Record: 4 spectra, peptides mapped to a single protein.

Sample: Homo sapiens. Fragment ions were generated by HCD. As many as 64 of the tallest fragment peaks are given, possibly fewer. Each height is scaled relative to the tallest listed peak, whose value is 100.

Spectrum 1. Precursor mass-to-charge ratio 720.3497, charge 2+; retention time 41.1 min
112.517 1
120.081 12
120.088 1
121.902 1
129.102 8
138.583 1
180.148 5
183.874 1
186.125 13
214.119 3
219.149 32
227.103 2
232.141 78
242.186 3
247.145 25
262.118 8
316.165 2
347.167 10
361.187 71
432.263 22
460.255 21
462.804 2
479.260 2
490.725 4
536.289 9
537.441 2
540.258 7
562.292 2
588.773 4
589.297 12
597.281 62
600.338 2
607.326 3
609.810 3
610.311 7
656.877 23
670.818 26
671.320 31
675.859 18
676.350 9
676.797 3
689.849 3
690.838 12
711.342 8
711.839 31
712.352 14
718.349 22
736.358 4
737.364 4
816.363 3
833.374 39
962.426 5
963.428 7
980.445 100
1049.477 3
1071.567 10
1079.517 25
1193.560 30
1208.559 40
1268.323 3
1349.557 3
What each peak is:
F immonium 120.081
int. NV-28 186.125
int. NV 214.119
a2 219.149
y2 232.141
b2 247.145
int. FN 262.118
y3 347.167
b3 361.187
a4 432.263
b4 460.255
y8^2 490.725
y9^2 540.258
y10-17^2 588.773
y5 589.297
y10^2 597.281
b5 607.326
y11^2 670.818
y11^2 isotope 671.320
parent-18^2 711.342
parent-17^2 711.839
y6 718.349
y7 833.374
y8-18 962.426
y8-17 963.428
y8 980.445
y9 1079.517
y10 1193.560
b10 1208.559
Peptide: VFNVFDENKDGR
How sure: confident

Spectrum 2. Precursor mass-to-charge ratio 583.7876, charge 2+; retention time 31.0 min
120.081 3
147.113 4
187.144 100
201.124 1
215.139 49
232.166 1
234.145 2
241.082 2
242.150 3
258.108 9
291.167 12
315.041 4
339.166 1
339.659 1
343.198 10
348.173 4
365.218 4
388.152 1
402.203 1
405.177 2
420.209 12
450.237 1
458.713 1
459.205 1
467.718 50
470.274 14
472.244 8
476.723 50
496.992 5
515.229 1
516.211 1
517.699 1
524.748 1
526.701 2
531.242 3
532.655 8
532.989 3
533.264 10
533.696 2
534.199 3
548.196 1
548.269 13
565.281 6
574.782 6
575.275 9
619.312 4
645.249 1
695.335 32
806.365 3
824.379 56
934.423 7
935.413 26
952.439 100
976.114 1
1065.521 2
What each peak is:
F immonium 120.081
y1 147.113
a2 187.144
b2 215.139
y2 234.145
int. LQ 242.150
int. QE 258.108
y3 291.167
y6-18^2 339.166
y6-17^2 339.659
b3 343.198
y6^2 348.173
y4-18 402.203
int. QEF 405.177
y4 420.209
y8-18^2 467.718
b4 472.244
y8^2 476.723
y9-17^2 524.748
y5-17 531.242
y9^2 533.264
y5 548.269
parent-18^2 574.782
parent-17^2 575.275
b5 619.312
y6 695.335
y7-18 806.365
y7 824.379
y8-18 934.423
y8-17 935.413
y8 952.439
y9 1065.521
Peptide: TLQEFQEGSK
How sure: confident

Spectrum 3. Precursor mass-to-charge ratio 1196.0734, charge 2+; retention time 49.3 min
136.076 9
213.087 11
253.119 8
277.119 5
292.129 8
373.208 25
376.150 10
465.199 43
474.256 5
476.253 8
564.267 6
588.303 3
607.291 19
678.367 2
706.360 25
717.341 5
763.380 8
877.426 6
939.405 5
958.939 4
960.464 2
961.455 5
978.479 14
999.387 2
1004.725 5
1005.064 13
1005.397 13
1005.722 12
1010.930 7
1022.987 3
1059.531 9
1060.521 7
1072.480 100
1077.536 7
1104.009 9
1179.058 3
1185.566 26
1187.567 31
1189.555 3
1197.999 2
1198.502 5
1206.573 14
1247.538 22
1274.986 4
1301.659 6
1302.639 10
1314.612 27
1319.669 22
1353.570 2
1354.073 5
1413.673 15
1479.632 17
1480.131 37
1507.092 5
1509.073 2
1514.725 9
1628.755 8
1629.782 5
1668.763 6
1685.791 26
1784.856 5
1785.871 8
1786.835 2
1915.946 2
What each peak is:
Y immonium 136.076
int. YQ 292.129
y3 373.208
y4 474.256
b4 476.253
y5 588.303
b5 607.291
a6 678.367
b6 706.360
y6 717.341
b7 763.380
b8 877.426
b9-18 960.464
b9-17 961.455
b9 978.479
b10-18 1059.531
b10-17 1060.521
y9 1072.480
b10 1077.536
y19^2 1104.009
y10 1185.566
parent-17^2 1187.567
b11-17 1189.555
b11 1206.573
b12-18 1301.659
b12-17 1302.639
y11 1314.612
b12 1319.669
y12 1413.673
y13 1514.725
y14 1628.755
y15-17 1668.763
y15 1685.791
y16 1784.856
y16 isotope 1785.871
b16-17 1786.835
Peptide: AIYQMVGNTVELPEEENTPEK
How sure: confident

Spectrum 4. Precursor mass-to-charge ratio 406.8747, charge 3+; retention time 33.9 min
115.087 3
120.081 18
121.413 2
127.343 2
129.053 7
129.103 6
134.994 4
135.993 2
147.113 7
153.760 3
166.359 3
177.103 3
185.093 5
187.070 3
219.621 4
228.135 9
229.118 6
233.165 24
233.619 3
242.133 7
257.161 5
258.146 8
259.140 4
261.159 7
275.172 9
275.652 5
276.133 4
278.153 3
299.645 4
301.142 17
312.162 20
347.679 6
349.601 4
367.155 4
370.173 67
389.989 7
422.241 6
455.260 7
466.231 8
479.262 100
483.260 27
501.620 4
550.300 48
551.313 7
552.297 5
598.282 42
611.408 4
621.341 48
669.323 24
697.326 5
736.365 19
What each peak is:
F immonium 120.081
y1-18 129.103
y1 147.113
b2 185.093
int. DA 187.070
int. LD 229.118
y2-18 257.161
y2-17 258.146
y2 275.172
y5^2 275.652
b4 370.173
y3 422.241
a5 455.260
b5-17 466.231
y4 479.262
b5 483.260
y5 550.300
b6 598.282
y6 621.341
b7 669.323
y7 736.365
Peptide: PSGQLDAAGFQK
How sure: confident

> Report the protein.
Neuronal calcium sensor 1 (NCS1, P62166).

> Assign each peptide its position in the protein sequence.
PSGQLDAAGFQK (39-50), VFNVFDENKDGR (68-79), AIYQMVGNTVELPEEENTPEK (127-147), TLQEFQEGSK (165-174).

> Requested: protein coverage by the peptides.
Residue count: 55 covered of 190 total (29%).